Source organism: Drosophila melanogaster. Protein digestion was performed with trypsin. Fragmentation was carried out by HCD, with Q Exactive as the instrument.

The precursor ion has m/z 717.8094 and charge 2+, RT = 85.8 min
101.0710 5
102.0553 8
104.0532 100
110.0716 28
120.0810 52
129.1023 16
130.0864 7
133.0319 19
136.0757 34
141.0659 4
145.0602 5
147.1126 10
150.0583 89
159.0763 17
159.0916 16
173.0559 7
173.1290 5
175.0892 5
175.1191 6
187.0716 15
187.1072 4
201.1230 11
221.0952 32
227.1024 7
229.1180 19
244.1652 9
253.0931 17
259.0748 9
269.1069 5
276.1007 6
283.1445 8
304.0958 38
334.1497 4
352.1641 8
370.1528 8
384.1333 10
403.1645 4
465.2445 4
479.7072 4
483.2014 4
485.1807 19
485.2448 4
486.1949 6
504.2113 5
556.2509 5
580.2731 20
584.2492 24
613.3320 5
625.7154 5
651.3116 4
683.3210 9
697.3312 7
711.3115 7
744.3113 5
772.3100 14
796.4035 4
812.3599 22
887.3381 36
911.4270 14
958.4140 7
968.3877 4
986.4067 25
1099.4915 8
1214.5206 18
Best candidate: DGMVTMHDVLDAM (0.99)
Molecular formula: C58H95N15O21S3
Error: +3.7 ppm
Bonds covered: 10 of 12
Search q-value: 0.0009
Cleavage: one end was not made by the enzyme
Order taken from the database: D1-G2, M6-H7
Labelled peaks:
101.0710 5 ?
102.0553 8 ?
104.0532 100 immonium M
110.0716 28 immonium H
120.0810 52 ?
129.1023 16 ?
130.0864 7 ?
133.0319 19 ?
136.0757 34 ?
141.0659 4 ?
145.0602 5 a2
147.1126 10 ?
150.0583 89 y1
159.0763 17 internal-DA-CO
159.0916 16 ?
173.0559 7 b2
173.1290 5 internal-VT-CO
175.0892 5 ?
175.1191 6 ?
187.0716 15 internal-DA
187.1072 4 ?
201.1230 11 internal-VT
221.0952 32 y2
227.1024 7 ?
229.1180 19 internal-LD
244.1652 9 ?
253.0931 17 internal-HD
259.0748 9 ?
269.1069 5 internal-MH
276.1007 6 a3
283.1445 8 ?
304.0958 38 b3
334.1497 4 ?
352.1641 8 internal-HDV
370.1528 8 internal-TMH
384.1333 10 internal-MHD
403.1645 4 b4
465.2445 4 internal-HDVL
479.7072 4 ?
483.2014 4 internal-MHDV
485.1807 19 internal-TMHD
485.2448 4 ?
486.1949 6 ?
504.2113 5 b5
556.2509 5 ?
580.2731 20 ?
584.2492 24 ?
613.3320 5 ?
625.7154 5 ?
651.3116 4 ?
683.3210 9 ?
697.3312 7 ?
711.3115 7 ?
744.3113 5 a7
772.3100 14 b7
796.4035 4 ?
812.3599 22 ?
887.3381 36 b8
911.4270 14 ?
958.4140 7 a9
968.3877 4 b9-H2O
986.4067 25 b9
1099.4915 8 b10
1214.5206 18 b11